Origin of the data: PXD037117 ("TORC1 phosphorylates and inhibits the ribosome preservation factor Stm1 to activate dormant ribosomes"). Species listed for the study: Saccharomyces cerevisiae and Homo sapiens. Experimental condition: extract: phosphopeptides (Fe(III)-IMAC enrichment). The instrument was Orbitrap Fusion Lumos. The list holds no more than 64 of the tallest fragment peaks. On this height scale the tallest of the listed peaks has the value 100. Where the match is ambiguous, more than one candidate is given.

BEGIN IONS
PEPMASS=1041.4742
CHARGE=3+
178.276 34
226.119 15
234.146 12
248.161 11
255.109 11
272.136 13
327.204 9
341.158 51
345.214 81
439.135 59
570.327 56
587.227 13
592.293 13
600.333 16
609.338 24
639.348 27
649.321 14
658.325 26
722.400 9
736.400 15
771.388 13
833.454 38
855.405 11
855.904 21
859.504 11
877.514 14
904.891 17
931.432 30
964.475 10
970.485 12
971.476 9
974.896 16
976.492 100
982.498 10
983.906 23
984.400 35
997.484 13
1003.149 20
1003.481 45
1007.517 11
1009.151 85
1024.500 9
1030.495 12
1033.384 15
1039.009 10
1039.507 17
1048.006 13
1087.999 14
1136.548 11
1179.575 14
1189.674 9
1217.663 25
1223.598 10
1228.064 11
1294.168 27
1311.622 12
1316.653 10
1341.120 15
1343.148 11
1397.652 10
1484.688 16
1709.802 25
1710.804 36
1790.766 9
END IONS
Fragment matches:
y2: 248.161
y3: 345.214
y5: 570.327
y8: 931.432
y27 3+: 1003.149
b2: 272.136
b3: 439.135
b11 2+: 658.325
y3-H2O: 327.204
y6-H3PO4: 639.348
y7-H3PO4: 736.400
y8-H3PO4: 833.454
y10-H3PO4: 1007.517
y12-H3PO4: 1223.598
y14-H3PO4: 1397.652
y15-H3PO4: 1484.688
y17-H3PO4: 1709.802
y17-NH3: 1790.766
y17-H3PO4 2+: 855.405
b2-NH3: 255.109
b3-H3PO4: 341.158
b9-H3PO4: 976.492
b11-H3PO4: 1217.663
b11-H3PO4 2+: 609.338
b11-H2O 2+: 649.321
b23-H3PO4 2+: 1228.064
int PQ: 226.119
int PPS[Phospho]PQ: 587.227
y17-H3PO4 2+ isotope: 855.904
y27 3+ isotope: 1003.481
y17-H3PO4 isotope: 1710.804
Top hit: DRS[Phospho]PPKSPEKLPQSSSSESSPPS[Phospho]PQPTK (90%); or DRSPPKS[Phospho]PEKLPQSSSSESSPPS[Phospho]PQPTK (10%)
The doubt is over which residue is modified.
Formula: C125H206N36O53P2; Precursor error: +0.0 ppm; Matched intensity: 61%; Cleavages seen: 8 of 27; Measured neutral mass: 3121.401 Da